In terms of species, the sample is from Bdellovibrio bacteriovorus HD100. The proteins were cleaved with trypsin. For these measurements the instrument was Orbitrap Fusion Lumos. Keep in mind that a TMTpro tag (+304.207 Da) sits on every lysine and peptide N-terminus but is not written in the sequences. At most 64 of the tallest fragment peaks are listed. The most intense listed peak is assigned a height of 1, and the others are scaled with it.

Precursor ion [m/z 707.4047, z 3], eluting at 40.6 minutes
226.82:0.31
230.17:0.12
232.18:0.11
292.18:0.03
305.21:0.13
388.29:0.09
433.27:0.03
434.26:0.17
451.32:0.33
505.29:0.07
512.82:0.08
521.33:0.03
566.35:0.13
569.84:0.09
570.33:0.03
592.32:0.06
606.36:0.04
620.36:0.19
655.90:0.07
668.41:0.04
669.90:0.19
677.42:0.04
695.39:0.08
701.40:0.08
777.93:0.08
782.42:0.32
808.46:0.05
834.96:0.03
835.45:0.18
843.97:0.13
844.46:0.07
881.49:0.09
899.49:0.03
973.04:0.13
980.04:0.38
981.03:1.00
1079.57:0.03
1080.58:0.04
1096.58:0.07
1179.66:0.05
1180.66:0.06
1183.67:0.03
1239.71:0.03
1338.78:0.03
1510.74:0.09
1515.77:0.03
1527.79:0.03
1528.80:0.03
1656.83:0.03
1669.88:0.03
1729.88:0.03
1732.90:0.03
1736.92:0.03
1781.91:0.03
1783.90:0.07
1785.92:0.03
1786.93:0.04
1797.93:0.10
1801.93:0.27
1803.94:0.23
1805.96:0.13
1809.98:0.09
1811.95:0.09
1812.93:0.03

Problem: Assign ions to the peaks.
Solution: 451.32 y1, 566.35 y2, 695.39 y3, 782.42 y4, 881.49 y5, 1096.58 y7, 808.46 y9++, 843.97 y10++, 434.26 b1, 505.29 b2, 592.32 b3, 512.82 b4++, 569.84 b5++, 1239.71 b6, 620.36 b6++, 1338.78 b7, 669.90 b7++, 777.93 b9++, 1669.88 b10, 835.45 b10++, 834.96 y10-H2O++, 701.40 prec-H2O+++, 305.21 cleaved tag

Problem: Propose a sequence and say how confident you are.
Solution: {"EASKNTVSEDK": "firm, 99%"}

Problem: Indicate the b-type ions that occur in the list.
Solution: b1, b2, b3, b4, b5, b6, b7, b9 and b10.

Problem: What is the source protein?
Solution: Type II secretion system protein GspG C-terminal domain-containing protein (Bd0224, Q6MR74), residues 84 to 94.